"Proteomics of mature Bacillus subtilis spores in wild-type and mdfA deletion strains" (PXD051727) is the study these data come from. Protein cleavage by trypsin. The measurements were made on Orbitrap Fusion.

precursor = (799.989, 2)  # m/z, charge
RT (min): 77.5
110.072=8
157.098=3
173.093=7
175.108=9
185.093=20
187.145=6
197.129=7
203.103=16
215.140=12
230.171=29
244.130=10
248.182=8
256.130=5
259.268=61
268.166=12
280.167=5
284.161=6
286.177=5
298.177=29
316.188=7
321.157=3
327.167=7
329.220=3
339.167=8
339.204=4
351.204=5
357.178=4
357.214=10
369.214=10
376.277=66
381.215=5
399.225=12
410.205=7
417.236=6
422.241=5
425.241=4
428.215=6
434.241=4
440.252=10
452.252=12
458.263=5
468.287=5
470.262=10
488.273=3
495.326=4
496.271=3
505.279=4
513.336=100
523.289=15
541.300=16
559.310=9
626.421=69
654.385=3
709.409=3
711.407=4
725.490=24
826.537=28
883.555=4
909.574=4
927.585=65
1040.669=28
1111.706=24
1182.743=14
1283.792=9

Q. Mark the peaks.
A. imm. H at 110.072, internal TA at 173.093, a2 at 175.108, b2-H2O at 185.093, internal TL-CO at 187.145, internal TL-H2O at 197.129, b2 at 203.103, internal TL at 215.140, intact tag at 230.171, internal TAA at 244.130, internal LTA-H2O at 268.166, internal LTA at 286.177, b3-H2O at 298.177, b3 at 316.188, internal LTAA at 357.214, y1 at 376.277, b4-H2O at 399.225, b4 at 417.236, b5-H2O at 470.262, b5 at 488.273, y2-H2O at 495.326, y2 at 513.336, b6-H2O at 541.300, b6 at 559.310, y3 at 626.421, b7-H2O at 654.385, y4 at 725.490, y5 at 826.537, y6-H2O at 909.574, y6 at 927.585, y7 at 1040.669, y8 at 1111.706, y9 at 1182.743, y10 at 1283.792

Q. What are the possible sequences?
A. TTLTAAITTVLHK(tmt) (99%)